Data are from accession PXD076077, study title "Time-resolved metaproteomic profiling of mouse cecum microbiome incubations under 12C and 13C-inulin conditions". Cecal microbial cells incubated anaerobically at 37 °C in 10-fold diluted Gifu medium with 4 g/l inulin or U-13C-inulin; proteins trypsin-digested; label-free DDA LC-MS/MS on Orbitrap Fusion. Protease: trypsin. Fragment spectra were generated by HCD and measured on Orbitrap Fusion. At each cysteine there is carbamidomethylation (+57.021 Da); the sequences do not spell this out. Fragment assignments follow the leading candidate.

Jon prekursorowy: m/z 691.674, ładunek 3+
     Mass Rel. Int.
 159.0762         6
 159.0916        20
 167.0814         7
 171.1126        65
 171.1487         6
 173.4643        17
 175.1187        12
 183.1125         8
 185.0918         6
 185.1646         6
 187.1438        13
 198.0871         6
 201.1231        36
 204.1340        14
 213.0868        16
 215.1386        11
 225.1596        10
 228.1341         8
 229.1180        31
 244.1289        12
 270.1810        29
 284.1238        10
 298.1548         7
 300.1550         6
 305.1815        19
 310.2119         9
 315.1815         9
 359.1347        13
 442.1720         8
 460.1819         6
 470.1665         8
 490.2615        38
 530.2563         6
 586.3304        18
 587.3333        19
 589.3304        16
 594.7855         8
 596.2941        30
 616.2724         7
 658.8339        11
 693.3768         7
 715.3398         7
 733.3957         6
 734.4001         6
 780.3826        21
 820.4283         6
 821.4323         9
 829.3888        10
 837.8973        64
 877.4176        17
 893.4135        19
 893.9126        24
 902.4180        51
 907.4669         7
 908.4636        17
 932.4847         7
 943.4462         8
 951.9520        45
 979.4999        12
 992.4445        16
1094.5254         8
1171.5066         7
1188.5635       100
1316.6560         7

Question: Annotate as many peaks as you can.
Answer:
204.1340 y2
305.1815 y3
490.2615 y5
589.3304 y6
877.4176 y8
992.4445 y9
1188.5635 y11
594.7855 y11(2+)
1316.6560 y12
658.8339 y12(2+)
780.3826 y14(2+)
837.8973 y15(2+)
902.4180 y16(2+)
951.9520 y17(2+)
171.1126 b2
270.1810 b3
829.3888 y15-NH3(2+)
893.4135 y16-H2O(2+)
893.9126 y16-NH3(2+)
943.4462 y17-NH3(2+)
159.0762 int(TG)
201.1231 int(VE-CO)
228.1341 int(QV)
229.1180 int(VE)
315.1815 int(WK)
359.1347 int(N[Deamidated]GW)
159.0916 W immonium

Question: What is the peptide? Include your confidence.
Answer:
* AVVEN[Deamidated]GWKPVDCQVGQTGK (99%)

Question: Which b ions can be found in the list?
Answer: b2 and b3.

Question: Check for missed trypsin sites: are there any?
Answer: No missed sites.